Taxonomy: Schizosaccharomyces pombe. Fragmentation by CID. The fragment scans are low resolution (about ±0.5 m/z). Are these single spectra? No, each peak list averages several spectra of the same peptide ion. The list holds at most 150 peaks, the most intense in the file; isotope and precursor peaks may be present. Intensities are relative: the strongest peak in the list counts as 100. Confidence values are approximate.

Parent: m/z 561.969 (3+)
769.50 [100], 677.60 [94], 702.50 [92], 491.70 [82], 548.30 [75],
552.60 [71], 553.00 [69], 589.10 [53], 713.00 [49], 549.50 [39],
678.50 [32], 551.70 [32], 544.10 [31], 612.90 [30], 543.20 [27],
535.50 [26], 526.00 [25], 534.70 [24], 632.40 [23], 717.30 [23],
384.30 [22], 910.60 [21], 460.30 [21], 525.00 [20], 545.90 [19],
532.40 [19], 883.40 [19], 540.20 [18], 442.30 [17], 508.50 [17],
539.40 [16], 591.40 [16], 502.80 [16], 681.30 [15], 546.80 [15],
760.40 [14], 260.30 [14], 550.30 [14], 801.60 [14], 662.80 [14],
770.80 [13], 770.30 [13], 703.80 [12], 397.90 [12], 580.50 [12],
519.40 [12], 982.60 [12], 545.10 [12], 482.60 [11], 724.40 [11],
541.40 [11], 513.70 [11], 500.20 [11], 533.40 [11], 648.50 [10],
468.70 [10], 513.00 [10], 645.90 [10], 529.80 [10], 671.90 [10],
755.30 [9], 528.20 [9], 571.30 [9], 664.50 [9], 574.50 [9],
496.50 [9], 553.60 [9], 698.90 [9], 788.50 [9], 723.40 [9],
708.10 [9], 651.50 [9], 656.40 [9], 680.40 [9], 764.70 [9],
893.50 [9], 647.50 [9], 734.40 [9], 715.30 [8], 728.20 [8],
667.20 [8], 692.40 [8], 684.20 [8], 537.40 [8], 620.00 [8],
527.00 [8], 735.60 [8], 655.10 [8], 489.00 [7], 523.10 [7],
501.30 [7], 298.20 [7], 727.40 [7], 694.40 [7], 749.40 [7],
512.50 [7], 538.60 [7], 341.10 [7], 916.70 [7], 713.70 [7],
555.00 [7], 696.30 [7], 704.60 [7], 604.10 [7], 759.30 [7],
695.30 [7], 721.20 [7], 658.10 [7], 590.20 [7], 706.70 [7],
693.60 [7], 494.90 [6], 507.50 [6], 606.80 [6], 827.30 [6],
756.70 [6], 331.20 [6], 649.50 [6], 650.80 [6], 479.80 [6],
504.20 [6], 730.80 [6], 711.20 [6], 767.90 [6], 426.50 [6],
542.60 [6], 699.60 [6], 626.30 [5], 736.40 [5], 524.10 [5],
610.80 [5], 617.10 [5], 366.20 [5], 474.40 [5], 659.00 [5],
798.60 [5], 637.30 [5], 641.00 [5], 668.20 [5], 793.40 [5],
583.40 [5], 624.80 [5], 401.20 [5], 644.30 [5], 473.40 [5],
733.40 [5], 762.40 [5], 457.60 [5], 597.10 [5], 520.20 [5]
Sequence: RVQPAESDVLEEALK
Conf.: 99%
Modified residues: none
Elemental formula: C72H122N20O26
Explained intensity: 30%
Protein match: Ribosome production factor 2 homolog (SPAC926.08c, Q9UUG1)
Protein positions: 233-247
Organism: Schizosaccharomyces pombe
Stretches of unproven order: V2-Q3, P4-D8
Fragment assignments:
260.30,y2
331.20,y3
384.30,b3
442.30,b8 2+ or y4-H2O
460.30,y4
491.70,b9 2+
548.30,b10 2+
612.90,b11 2+
677.60,b12 2+
702.50,y6
713.00,b13 2+
764.70,y14 2+
769.50,b14 2+
801.60,y7
883.40,b8
982.60,b9